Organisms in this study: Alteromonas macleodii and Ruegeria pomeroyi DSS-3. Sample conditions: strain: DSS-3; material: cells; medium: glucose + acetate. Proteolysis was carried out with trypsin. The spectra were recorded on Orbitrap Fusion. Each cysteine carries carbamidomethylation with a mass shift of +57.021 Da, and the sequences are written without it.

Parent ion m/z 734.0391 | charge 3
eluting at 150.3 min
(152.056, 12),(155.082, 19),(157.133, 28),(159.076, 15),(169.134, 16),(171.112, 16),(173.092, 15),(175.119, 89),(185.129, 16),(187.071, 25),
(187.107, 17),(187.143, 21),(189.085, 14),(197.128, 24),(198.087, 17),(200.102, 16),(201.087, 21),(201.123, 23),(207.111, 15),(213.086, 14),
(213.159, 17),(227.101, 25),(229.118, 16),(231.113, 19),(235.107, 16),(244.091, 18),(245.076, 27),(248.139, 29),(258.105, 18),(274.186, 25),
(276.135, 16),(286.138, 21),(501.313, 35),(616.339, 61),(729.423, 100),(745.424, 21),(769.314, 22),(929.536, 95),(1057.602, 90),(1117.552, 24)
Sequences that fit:
1. QFPEGPMQEVQSLLDNIVR	probable
Modified residues: none
Formula: C96H154N26O31S
Monoisotopic mass: 2199.0994 Da
Mass error: -1.8 ppm
Intensity explained: 62%
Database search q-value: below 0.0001
Protein: DUF302 domain-containing protein (SPO3273, Q5LND8)
Protein positions: 160-178
Protein's organism: Ruegeria pomeroyi
Peaks accounted for:
m/z 155.08: int. GP
m/z 159.08: int. EG-CO
m/z 175.12: y1
m/z 187.07: int. EG
m/z 201.12: int. SL
m/z 213.16: int. IV
m/z 227.10: int. PE
m/z 229.12: int. EV
m/z 248.14: a2
m/z 258.11: int. QE
m/z 274.19: y2
m/z 276.14: b2
m/z 501.31: y4
m/z 616.34: y5
m/z 729.42: y6
m/z 929.54: y8
m/z 1057.60: y9